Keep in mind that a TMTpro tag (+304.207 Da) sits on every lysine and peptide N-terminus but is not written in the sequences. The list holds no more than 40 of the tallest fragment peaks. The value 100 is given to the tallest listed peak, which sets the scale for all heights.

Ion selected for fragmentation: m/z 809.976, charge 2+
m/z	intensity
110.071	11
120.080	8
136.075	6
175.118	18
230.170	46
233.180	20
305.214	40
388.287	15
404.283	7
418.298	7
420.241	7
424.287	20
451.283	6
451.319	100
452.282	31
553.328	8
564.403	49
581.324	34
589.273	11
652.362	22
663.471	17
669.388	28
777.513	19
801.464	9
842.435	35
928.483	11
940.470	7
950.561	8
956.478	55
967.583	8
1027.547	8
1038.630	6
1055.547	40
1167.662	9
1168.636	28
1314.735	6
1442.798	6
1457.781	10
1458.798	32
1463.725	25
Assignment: FEAW[Trp->Kynurenin]NVIK
Estimated confidence: highly likely
Could also be: -
Chemical formula: C64[13C]14H121N13[15N]4O19 | Calculated monoisotopic mass: 1617.9376 Da | Explained intensity: 68% | Backbone bonds with an ion: 7 of 7 | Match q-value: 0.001 | Protein match: Pro-interleukin-16 (Il16, O54824) | Residues: 1288-1295 | Observed mass: 1617.937 Da
Peak identities:
m/z 451.32: y_1
m/z 564.40: y_2
m/z 663.47: y_3
m/z 777.51: y_4
m/z 967.58: y_5
m/z 1038.63: y_6
m/z 1167.66: y_7
m/z 452.28: b_1
m/z 581.32: b_2
m/z 652.36: b_3
m/z 842.44: b_4
m/z 956.48: b_5
m/z 1055.55: b_6
m/z 1168.64: b_7
m/z 950.56: y_5-NH3
m/z 424.29: a_1
m/z 553.33: a_2
m/z 928.48: a_5
m/z 1027.55: a_6
m/z 801.46: p-NH3(2+)
m/z 120.08: imm F
m/z 305.21: intact tag

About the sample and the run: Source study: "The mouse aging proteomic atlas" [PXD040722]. The sample material stems from Mus musculus. Sample conditions: strain: C57BL/6J; genotype: wild type; mixed in run: ages 6, 15, 24 and 30 months. Proteins were digested with trypsin. Spectrometer: Orbitrap Fusion Lumos.